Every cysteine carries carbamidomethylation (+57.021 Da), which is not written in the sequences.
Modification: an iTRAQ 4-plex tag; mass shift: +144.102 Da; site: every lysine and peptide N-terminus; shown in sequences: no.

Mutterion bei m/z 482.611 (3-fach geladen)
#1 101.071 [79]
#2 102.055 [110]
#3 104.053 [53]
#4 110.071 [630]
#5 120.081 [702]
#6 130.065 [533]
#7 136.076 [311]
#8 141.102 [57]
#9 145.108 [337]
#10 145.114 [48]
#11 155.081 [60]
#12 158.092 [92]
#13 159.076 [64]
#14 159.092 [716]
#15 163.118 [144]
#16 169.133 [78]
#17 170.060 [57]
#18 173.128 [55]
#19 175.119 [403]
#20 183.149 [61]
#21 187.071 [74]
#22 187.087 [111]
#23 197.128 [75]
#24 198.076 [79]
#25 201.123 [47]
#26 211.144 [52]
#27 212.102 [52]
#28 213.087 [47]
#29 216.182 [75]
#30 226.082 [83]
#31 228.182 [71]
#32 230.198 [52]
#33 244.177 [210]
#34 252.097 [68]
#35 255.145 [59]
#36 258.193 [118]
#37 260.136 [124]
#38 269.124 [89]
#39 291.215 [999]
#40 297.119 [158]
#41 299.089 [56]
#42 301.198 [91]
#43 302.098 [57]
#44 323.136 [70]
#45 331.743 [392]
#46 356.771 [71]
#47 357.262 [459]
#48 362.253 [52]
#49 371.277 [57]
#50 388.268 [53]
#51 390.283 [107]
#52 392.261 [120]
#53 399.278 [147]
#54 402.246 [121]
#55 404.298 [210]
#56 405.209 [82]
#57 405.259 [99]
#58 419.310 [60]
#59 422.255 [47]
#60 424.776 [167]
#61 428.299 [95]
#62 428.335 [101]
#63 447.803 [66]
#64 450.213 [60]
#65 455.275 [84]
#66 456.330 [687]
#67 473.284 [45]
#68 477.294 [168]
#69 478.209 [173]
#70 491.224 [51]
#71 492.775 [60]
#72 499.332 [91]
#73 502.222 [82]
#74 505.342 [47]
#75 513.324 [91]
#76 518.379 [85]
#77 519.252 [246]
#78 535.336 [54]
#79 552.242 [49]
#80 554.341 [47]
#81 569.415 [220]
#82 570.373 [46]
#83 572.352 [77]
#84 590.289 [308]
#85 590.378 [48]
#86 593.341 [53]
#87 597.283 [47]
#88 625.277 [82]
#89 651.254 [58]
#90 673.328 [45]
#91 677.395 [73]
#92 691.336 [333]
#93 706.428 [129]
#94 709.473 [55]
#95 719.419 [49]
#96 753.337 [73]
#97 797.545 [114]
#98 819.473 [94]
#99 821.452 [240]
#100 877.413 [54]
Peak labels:
m/z 102.06: E immonium
m/z 145.11: whole tag
m/z 158.09: y1-NH3
m/z 159.09: W immonium
m/z 175.12: y1
m/z 216.18: a1
m/z 244.18: b1
m/z 357.26: b2
m/z 405.21: y3
m/z 428.34: a3
m/z 456.33: b3
m/z 502.22: y4-NH3
m/z 519.25: y4
m/z 569.42: b4
m/z 590.29: y5
m/z 673.33: y6-H2O
m/z 691.34: y6
m/z 877.41: y7
Interpretation: VIVLWTANTER - high
Elemental formula: C63[13C]3H108N17[15N]O18; Calculated mass: 1444.8160 Da; Explained intensity: 32%; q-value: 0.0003; Source protein: Inositol-3-phosphate synthase 1 (Isyna1, Q9JHU9); Neutral mass: 1444.811 Da

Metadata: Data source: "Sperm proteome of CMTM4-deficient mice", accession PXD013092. This sample is of Mus musculus origin. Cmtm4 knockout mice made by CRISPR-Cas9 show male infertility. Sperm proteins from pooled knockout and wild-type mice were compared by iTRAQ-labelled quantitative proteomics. Sample conditions: material: sperm; itraq mix: Cmtm4 knockout and wild type. The proteins were cleaved with trypsin. Run on Q Exactive.